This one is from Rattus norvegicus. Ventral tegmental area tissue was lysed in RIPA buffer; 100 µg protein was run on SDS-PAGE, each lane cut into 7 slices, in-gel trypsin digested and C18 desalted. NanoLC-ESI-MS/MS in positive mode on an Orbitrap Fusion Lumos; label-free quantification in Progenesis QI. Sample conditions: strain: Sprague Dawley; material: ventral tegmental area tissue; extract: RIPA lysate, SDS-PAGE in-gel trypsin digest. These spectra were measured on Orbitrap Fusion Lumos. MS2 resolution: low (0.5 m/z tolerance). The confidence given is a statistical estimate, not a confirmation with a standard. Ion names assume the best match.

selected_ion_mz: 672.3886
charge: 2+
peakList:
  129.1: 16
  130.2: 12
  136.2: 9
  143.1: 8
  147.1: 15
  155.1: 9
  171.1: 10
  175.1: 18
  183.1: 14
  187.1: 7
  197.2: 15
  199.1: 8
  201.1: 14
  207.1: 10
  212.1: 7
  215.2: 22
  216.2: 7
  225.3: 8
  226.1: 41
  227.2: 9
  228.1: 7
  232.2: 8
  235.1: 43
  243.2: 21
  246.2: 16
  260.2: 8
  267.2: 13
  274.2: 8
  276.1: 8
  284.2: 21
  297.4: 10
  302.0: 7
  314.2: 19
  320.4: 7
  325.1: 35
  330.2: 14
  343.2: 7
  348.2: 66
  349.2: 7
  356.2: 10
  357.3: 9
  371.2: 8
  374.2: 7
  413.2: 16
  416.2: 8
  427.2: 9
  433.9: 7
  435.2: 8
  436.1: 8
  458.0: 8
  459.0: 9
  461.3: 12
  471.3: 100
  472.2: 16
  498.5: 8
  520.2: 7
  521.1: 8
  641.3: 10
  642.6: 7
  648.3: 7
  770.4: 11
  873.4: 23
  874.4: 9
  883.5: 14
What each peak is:
147.1: y1
246.2: y2
374.2: y3
471.3: y4
641.3: y6
770.4: y7
883.5: y8
235.1: b2
348.2: b3
461.3: b4
873.4: b8
129.1: y1-H2O
356.2: y3-H2O
330.2: b3-H2O
207.1: a2
472.2: y4 isotope
874.4: b8 isotope
Shortlist:
1. M(ox)SLILEAVPQVK 99%
Mods: oxidation on M1
Formula: C60H106N14O18S
Calculated monoisotopic mass: 1342.7530 Da
Error: +7.2 ppm
Measured neutral mass: 1342.763 Da
Order not shown by the fragments: M1-S2, A7-V8